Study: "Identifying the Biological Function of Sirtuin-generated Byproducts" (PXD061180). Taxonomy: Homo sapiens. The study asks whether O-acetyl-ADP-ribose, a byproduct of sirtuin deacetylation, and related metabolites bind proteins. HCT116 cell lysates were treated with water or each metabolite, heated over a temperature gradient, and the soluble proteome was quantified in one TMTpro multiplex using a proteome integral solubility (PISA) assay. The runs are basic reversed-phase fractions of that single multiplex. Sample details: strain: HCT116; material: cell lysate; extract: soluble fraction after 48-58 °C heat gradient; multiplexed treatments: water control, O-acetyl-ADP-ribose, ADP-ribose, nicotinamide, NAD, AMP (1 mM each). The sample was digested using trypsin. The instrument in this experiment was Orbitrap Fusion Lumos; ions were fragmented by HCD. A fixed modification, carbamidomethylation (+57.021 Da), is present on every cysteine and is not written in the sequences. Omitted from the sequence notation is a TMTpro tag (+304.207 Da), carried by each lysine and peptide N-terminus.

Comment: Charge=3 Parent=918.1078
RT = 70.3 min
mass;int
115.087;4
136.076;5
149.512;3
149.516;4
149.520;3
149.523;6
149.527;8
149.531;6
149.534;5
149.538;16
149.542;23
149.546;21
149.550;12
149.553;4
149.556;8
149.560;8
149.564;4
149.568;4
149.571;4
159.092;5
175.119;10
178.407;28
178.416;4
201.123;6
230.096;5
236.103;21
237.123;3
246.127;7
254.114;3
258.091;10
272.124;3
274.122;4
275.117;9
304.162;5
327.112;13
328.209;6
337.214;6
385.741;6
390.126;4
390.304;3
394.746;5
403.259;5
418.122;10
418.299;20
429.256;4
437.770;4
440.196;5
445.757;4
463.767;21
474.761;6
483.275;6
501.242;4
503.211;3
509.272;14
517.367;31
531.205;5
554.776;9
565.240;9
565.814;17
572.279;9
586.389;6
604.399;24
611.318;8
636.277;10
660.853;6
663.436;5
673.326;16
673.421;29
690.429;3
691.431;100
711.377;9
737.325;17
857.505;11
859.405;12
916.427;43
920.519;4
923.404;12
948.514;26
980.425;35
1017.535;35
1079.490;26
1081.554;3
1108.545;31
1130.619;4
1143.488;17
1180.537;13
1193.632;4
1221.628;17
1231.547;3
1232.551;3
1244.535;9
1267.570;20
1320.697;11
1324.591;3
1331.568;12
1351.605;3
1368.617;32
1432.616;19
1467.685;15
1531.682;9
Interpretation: LVSSPCCIVTSTYGWTANM[+15.9949]ER, probability 0.99
PTMs: oxidation on M19
Error: +0.9 ppm
Explained intensity: 63%
Species: Homo sapiens
Order not fixed by the main ion series: P5-C6, N18-M19
Fragment assignments: y(1) (175.119) | y(2) (304.162) | y(4) (565.240) | y(5) (636.277) | y(6) (737.325) | y(7) (923.404) | y(8) (980.425) | y(9) (1143.488) | y(10) (1244.535) | y(11) (1331.568) | y(12) (1432.616) | y(13) (1531.682) | b(1) (418.299) | b(2) (517.367) | b(3) (604.399) | b(4) (691.431) | b(6) (948.514) | b(7) (1108.545) | b(8) (1221.628) | b(9) (1320.697) | y(4)-CH4SO (501.242) | y(5)-CH4SO (572.279) | y(6)-CH4SO (673.326) | y(7)-CH4SO (859.405) | y(8)-CH4SO (916.427) | y(9)-CH4SO (1079.490) | y(10)-CH4SO (1180.537) | y(11)-CH4SO (1267.570) | y(12)-CH4SO (1368.617) | y(13)-CH4SO (1467.685) | b(3)-H2O (586.389) | b(4)-H2O (673.421) | a(1) (390.304) | a(4) (663.436) | a(6) (920.519) | a(8) (1193.632) | internal VT (201.123) | internal PC-CO (230.096) | internal CI-CO (246.127) | internal SSP-H2O (254.114) | internal PC (258.091) | internal SSP (272.124) | internal CI (274.122) | internal PCC (418.122) | internal PCCI (531.205) | imm Y (136.076) | imm W (159.092)